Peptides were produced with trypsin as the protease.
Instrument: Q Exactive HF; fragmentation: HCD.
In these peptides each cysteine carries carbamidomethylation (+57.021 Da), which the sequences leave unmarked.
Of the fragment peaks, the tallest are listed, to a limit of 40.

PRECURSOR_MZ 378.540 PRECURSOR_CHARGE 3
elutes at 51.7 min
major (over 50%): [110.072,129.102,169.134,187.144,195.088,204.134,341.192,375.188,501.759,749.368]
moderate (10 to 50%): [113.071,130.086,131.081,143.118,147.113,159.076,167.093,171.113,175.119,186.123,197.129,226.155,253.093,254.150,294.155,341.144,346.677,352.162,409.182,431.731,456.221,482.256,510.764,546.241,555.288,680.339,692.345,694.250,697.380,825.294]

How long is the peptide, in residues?
A total of 11 residues.

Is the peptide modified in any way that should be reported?
Modifications to report: none.

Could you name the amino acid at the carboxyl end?
Residue: lysine (K).

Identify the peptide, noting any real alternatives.
IGTIGHVDHGK, probability 0.99

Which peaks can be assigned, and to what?
110.072  imm. H
749.368  y7
341.192  y3
204.134  y2
375.188  y7^2
195.088  internal GH
501.759  y10-H2O^2
129.102  y1-H2O
555.288  y5
510.764  y10^2
456.221  y4
346.677  y6^2
431.731  y8^2
171.113  b2
147.113  y1
159.076  internal GT
409.182  internal GHVD
131.081  internal GT-CO
692.345  y6
254.150  b3-H2O
130.086  y1-NH3
186.123  y2-H2O
143.118  a2
352.162  internal HVD
253.093  internal DH
482.256  y9^2
167.093  internal GH-CO
294.155  internal GHV

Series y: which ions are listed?
y1, y2, y3, y4, y5, y6, y7, y8, y9 and y10.

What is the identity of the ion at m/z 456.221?
m/z 456.221 corresponds to y4, i.e. the last 4 residues (DHGK), charge 1+.

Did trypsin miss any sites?
Missed cleavages: none.

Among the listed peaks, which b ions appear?
b2.